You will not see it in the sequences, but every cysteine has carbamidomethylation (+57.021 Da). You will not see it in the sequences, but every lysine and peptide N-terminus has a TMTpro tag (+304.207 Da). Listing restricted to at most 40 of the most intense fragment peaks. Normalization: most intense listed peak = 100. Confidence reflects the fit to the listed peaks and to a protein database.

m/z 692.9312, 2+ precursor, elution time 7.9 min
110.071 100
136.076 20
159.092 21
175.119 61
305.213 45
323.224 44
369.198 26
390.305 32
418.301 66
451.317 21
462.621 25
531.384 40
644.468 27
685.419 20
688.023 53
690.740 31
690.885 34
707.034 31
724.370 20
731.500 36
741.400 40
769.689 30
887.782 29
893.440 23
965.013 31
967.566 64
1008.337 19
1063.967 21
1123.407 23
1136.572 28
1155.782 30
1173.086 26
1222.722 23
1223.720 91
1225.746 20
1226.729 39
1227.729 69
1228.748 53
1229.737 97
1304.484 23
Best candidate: ILISLATGHR
Posterior probability: 99%
Error: -3.2 ppm | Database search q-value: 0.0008 | Neutral mass: 1383.848 Da | Order not shown by the fragments: L5-T7, G8-H9
Peaks accounted for:
H immonium	110.071
y1	175.119
intact tag	305.213
y3	369.198
a1	390.305
b1	418.301
b2	531.384
b3	644.468
y7-NH3	724.370
b4	731.500
y7	741.400
y9	967.566

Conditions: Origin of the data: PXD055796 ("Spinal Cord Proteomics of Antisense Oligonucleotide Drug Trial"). The sample comes from Homo sapiens. Enzymatic digestion was performed using trypsin. MS/MS on Orbitrap Astral, fragmentation by HCD.